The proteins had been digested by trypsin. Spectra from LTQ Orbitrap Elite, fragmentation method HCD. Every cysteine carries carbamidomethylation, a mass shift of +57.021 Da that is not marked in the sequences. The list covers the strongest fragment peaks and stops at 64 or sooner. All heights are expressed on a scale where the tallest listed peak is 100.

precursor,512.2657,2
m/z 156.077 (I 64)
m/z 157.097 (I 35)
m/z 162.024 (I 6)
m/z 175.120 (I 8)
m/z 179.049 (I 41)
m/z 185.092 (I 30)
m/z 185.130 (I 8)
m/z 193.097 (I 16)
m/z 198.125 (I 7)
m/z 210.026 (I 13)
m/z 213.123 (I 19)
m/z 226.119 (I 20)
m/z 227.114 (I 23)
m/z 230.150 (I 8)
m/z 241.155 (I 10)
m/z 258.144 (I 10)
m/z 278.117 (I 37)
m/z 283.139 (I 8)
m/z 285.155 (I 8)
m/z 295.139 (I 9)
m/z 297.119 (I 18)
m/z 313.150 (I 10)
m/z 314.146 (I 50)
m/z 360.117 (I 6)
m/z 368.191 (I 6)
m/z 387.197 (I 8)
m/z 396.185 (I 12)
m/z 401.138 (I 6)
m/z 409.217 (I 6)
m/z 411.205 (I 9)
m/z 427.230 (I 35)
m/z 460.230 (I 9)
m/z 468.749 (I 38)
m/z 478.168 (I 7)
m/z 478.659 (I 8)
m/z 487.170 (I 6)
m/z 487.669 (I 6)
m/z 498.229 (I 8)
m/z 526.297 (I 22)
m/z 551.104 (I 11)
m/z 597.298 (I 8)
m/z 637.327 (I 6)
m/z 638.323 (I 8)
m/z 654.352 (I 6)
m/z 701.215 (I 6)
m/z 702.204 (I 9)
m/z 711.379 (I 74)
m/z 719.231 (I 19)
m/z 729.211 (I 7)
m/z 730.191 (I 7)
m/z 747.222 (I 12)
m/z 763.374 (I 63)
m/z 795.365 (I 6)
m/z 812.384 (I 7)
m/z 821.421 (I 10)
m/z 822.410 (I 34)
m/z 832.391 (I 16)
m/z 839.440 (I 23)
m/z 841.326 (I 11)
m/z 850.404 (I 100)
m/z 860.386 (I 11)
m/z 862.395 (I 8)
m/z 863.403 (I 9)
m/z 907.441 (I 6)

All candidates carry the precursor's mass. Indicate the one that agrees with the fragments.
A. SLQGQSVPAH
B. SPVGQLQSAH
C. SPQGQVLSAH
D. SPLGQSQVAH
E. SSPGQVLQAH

SPQGQVLSAH, option C. b and y ions that find a matching peak: 4 for A, 6 for B, 13 for C, 5 for D and 3 for E.

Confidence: 99%
Fragment ions: y1+ = 156.08 | a2+ = 157.10 | b2+ = 185.09 | int(PQ-CO) = 198.13 | int(PQ) = 226.12 | y2+ = 227.11 | int(PQG) = 283.14 | a3+ = 285.16 | b3-H2O+ = 295.14 | b3+ = 313.15 | y3+ = 314.15 | y4-H2O+ = 409.22 | y4+ = 427.23 | y9-NH3++ = 460.23 | y9++ = 468.75 | b5+ = 498.23 | y5+ = 526.30 | b6+ = 597.30 | y6-NH3+ = 637.33 | y6+ = 654.35 | y7+ = 711.38 | y8-H2O+ = 821.42 | y8-NH3+ = 822.41 | y8+ = 839.44